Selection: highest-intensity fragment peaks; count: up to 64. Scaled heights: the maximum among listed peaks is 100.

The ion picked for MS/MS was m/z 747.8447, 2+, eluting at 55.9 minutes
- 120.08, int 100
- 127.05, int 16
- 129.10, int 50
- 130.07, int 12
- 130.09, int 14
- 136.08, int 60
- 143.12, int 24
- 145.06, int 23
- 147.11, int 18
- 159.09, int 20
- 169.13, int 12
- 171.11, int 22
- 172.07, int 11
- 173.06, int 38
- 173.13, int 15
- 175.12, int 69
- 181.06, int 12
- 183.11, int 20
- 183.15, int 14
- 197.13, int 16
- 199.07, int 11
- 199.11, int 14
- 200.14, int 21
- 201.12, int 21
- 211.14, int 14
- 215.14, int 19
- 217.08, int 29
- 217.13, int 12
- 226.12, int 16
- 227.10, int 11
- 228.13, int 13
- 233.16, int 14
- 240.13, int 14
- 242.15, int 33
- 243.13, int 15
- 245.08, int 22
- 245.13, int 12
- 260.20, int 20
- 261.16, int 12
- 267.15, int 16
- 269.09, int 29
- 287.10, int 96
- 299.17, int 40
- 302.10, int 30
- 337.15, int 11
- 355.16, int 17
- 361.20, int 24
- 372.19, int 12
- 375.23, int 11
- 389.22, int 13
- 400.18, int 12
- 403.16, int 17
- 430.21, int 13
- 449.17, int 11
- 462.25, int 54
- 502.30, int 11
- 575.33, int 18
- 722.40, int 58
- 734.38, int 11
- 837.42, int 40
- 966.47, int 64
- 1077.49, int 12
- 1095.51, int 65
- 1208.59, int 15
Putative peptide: DGNLEEDFITWR, confident, 99%
Modified residues: none
Monoisotopic mass: 1493.6787 Da
Share of listed intensity explained: 57%
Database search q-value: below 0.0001
From protein: NADPH--cytochrome P450 reductase (Por, P37040)
Peptide ends: one end was not made by the enzyme
Order not shown by the fragments: D1-G2
Peak labels: 120.08 = Imm-F; 145.06 = a2; 159.09 = Imm-W; 172.07 = internal GN; 173.06 = b2; 175.12 = y1; 197.13 = internal IT-H2O; 200.14 = internal NL-CO; 215.14 = internal IT; 217.08 = internal ED-CO; 228.13 = internal NL; 233.16 = internal FI-CO; 245.08 = internal ED; 261.16 = internal FI; 269.09 = b3-H2O; 287.10 = b3; 361.20 = y2; 372.19 = a4; 400.18 = b4; 462.25 = y3; 575.33 = y4; 722.40 = y5; 837.42 = y6; 966.47 = y7; 1077.49 = y8-H2O; 1095.51 = y8; 1208.59 = y9

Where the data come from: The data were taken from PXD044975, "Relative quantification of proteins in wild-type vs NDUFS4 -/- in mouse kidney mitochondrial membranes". Organism: Mus musculus. Conditions of this sample: material: kidney mitochondrial membranes; genotype: wild type; health: healthy; time: age 4-5 weeks. Digestion enzyme: trypsin. Instrument = Q Exactive HF; fragmentation = HCD.